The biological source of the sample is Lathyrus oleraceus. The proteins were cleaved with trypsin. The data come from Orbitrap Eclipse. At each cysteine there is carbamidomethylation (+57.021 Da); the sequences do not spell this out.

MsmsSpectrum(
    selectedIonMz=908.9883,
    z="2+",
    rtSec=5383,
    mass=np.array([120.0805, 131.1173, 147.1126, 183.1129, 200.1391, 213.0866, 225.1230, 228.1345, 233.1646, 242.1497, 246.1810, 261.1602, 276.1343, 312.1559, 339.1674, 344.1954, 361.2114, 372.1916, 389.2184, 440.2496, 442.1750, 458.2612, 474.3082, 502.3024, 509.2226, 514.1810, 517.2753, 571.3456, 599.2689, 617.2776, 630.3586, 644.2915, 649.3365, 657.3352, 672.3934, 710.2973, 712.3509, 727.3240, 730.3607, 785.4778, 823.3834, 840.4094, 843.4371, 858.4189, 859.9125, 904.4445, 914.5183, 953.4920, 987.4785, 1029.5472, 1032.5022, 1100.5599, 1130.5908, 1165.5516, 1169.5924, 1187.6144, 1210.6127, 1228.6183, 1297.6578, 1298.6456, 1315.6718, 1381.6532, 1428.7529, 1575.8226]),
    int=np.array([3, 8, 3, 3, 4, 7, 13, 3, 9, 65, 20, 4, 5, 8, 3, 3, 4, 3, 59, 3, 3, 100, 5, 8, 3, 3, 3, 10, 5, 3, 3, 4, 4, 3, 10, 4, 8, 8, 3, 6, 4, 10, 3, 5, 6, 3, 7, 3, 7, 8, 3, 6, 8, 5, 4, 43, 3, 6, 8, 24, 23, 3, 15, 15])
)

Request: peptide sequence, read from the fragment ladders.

At charge 2+, a precursor m/z of 908.9883 gives a neutral mass of 1815.962 Da.

For the y series, read from the C-terminus and start from water plus a proton (19.018):
y1 147.1126: +128.0948 = K
y2 246.1810: +99.0684 = V
y3 361.2114: +115.0304 = D
y4 458.2612: +97.0498 = P
y5 571.3456: +113.0844 = L/I
y6 672.3934: +101.0478 = T
y7 785.4778: +113.0844 = L/I
y8 914.5183: +129.0405 = E
y9 1029.5472: +115.0289 = D
y10 1130.5908: +101.0436 = T
y11 1187.6144: +57.0236 = G
y12 1315.6718: +128.0574 = Q
y13 1428.7529: +113.0811 = L/I
y14 1575.8226: +147.0697 = F
Between the last y ion and the whole peptide (MH+): 241.15 = perhaps L/I + Q (order unknown)

The b series goes from the N-terminus, and its starting value is a proton (1.007):
b2 242.1497: +241.1424 = perhaps L/I + Q (order unknown)
b3 389.2184: +147.0687 = F
b4 502.3024: +113.0840 = L/I
b5 630.3586: +128.0562 = Q
b? 1032.5022: +402.1436 = a gap (residues unknown)

From these steps alone: {241.1424}FLQGTDELTLPDVK. L stands for leucine or isoleucine, which have the same mass.

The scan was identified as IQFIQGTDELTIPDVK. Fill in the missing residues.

241.1424 = IQ (calculated 241.143)
Peptide mass: 1815.962 Da (calculated).

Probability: 99%
Assigned peaks:
147.1126,y1
246.1810,y2
361.2114,y3
458.2612,y4
571.3456,y5
672.3934,y6
785.4778,y7
914.5183,y8
1029.5472,y9
1130.5908,y10
1187.6144,y11
1315.6718,y12
1428.7529,y13
1575.8226,y14
242.1497,b2
389.2184,b3
502.3024,b4
630.3586,b5
1032.5022,b9
440.2496,y4-H2O
1169.5924,y11-H2O
1297.6578,y12-H2O
1298.6456,y12-NH3
649.3365,y12-H2O++
843.4371,y15-H2O++
225.1230,b2-NH3
372.1916,b3-NH3
1228.6183,b11-H2O
474.3082,a4
213.0866,internal-PD
233.1646,internal-FI-CO
261.1602,internal-FI
276.1343,internal-QF
312.1559,internal-PDV
517.2753,internal-QFIQ
120.0805,imm. F